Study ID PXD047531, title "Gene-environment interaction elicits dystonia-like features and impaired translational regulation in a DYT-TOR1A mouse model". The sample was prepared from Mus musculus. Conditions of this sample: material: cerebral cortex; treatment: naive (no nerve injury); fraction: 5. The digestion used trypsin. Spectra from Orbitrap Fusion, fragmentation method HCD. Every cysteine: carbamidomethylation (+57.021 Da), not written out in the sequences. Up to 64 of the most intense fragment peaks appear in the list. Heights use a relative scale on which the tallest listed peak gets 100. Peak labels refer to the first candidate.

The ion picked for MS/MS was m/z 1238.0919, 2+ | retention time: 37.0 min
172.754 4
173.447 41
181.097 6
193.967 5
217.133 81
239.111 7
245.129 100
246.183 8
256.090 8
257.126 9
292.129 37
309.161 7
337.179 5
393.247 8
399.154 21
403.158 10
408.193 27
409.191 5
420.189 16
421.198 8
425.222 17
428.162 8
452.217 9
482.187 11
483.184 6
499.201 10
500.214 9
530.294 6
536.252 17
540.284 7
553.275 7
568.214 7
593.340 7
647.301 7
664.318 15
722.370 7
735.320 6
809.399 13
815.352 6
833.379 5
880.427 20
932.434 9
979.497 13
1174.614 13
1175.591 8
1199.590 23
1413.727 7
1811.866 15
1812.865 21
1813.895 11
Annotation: 246.183 y2 | 393.247 y3 | 593.340 y5 | 722.370 y6 | 809.399 y7 | 880.427 y8 | 979.497 y9 | 1199.590 y11 | 1413.727 y13 | 1811.866 y17 | 245.129 b2 | 408.193 b3 | 536.252 b4 | 664.318 b5 | 217.133 a2 | 257.126 int. QQ | 292.129 int. YQ | 420.189 int. YQQ | 1812.865 y17 13C
Peptide call: [Delta:H(2)C(2)]-AFYQQPDADTIGYVASEEAFVK (90%)
Monoisotopic mass: 2474.1642 Da | Error: +2.0 ppm | Matched intensity: 61% | Precursor neutral mass: 2474.169 Da | Residues the ladder does not order: A1-F2, P6-D9, T10-I11, G12-Y13, E18-A19, V21-K22